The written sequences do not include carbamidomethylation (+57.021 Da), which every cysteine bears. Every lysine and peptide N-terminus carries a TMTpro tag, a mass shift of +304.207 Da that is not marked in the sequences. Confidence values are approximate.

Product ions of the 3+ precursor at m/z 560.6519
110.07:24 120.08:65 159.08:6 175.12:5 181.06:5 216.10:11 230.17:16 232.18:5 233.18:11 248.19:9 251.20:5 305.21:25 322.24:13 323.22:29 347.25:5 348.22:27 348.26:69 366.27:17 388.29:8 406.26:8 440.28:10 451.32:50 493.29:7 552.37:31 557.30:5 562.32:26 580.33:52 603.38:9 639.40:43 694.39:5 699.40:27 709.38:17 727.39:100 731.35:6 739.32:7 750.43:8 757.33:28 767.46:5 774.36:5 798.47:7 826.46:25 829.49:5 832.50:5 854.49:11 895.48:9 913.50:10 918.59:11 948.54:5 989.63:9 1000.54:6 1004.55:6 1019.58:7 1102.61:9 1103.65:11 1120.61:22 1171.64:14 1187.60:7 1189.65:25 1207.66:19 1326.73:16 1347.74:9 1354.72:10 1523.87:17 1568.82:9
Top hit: TSSFVSQSTK (almost certain, 99%)
PTMs: only the fixed ones
Molecular formula: C61[13C]14H124N14[15N]4O24
Precursor error: -2.9 ppm
Explained intensity: 49%
Bonds covered: 9 of 9
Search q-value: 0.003
Annotated peaks: 727.39 [b4]; 120.08 [imm. F]; 580.33 [b3]; 451.32 [y1]; 639.40 [y3]; 552.37 [y2]; 699.40 [a4]; 562.32 [b3-H2O]; 305.21 [intact tag]; 826.46 [b5]; 709.38 [b4-H2O]; 854.49 [y5]; 216.10 [int(SQ)]; 913.50 [b6]; 895.48 [b6-H2O]; 750.43 [y4-NH3]; 406.26 [b1]; 798.47 [a5]; 493.29 [b2]; 767.46 [y4]

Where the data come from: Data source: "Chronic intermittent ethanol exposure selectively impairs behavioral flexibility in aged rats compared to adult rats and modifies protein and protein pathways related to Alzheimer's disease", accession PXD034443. Sample species: Rattus norvegicus. Proteins were cut into peptides with trypsin. For these measurements the instrument was Q Exactive HF.